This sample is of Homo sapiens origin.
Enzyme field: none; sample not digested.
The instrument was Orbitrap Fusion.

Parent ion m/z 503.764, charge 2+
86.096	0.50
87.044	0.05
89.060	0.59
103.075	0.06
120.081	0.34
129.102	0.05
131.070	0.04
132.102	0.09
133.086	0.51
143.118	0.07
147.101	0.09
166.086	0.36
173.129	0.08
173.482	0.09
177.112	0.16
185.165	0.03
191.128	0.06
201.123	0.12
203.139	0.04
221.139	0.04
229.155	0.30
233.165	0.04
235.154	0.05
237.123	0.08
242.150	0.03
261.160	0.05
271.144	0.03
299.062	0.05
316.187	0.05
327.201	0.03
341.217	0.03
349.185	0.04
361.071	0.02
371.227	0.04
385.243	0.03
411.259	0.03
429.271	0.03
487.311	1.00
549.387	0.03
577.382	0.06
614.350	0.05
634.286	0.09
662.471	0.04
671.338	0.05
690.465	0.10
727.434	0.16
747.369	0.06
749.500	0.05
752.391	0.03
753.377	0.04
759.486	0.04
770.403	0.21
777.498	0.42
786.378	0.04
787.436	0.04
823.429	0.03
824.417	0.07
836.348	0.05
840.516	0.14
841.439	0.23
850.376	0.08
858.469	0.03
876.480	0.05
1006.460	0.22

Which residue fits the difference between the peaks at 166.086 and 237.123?
The interval measures 71.037 and matches alanine (A), residue mass 71.037.

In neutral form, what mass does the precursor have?
From (m/z − 1.00728) × 2 we get 1005.513 Da.

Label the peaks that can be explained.
166.086 → y1 +F
237.123 → y2 +A
201.123 → b2 +SL
671.338 → b6
770.403 → b7 +V
841.439 → b8 +A
752.391 → b7-H2O
753.377 → b7-NH3
823.429 → b8-H2O
824.417 → b8-NH3
173.129 → a2
86.096 → immonium L/I
120.081 → immonium F

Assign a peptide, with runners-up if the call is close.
{"SLLQDNVAF": "firm"}
Probable second peptide in the scan: RLPPLLSPL (2+), giving y1 132.102, y2 229.155, y3 316.187, y4 429.271, b5 577.382, b6 690.465, b7 777.498